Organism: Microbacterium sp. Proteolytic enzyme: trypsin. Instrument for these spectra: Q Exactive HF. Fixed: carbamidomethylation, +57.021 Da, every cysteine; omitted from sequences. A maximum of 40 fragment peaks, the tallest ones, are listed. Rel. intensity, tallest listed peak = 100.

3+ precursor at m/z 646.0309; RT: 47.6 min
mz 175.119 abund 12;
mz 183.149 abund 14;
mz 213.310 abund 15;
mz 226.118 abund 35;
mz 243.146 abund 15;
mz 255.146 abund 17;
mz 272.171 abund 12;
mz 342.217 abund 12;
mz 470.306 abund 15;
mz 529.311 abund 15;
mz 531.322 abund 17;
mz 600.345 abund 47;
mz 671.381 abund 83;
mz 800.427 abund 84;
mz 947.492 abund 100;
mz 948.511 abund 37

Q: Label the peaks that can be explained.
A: 947.492 = y9+, 800.427 = y8+, 671.381 = y7+, 600.345 = y6+, 255.146 = y2-NH3+, 529.311 = y5+, 243.146 = NK internal, 470.306 = b4+, 342.217 = b3+, 272.171 = y2+, 175.119 = y1+

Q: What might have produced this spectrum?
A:
* KVNKPLTAHFEAAGVTPR, probability 0.99

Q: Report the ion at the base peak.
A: The signal at m/z 947.492 corresponds to y9+, namely the last 9 residues (FEAAGVTPR), charge 1+.

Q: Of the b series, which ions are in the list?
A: b3 and b4.

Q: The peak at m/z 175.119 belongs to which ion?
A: The peak at m/z 175.119 comes from y1+, that is, the last residue (R), charge 1+.

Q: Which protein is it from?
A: Large ribosomal subunit protein uL3 (rplC, A0A147F5H8, Microbacterium testaceum), residues 67 to 84 (not unique: other genes encoding it, 1).